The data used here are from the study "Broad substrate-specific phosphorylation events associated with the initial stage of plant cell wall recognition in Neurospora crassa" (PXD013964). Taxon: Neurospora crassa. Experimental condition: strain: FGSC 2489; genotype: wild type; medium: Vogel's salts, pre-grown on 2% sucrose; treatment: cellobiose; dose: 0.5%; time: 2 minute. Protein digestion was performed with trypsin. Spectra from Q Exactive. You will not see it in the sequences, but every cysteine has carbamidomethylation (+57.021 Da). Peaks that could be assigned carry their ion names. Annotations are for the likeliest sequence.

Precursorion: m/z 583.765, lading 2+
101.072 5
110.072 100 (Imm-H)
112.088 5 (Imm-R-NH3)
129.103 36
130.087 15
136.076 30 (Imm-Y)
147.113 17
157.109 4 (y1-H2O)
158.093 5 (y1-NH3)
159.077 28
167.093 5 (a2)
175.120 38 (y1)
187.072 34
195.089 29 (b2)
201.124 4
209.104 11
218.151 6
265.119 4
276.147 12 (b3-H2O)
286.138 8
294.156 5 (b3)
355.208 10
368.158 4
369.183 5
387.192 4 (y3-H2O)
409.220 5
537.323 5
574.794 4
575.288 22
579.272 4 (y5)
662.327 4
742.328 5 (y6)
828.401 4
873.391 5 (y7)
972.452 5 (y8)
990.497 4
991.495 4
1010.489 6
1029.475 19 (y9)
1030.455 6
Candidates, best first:
  HGVMYSSTER [0.99]
PTMs: none | Elemental formula: C48H75N15O17S | Monoisotopic mass: 1165.5186 Da | Intensity explained: 52% | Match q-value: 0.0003 | Species: Neurospora crassa | Neutral mass: 1165.515 Da | Order taken from the database: S6-E9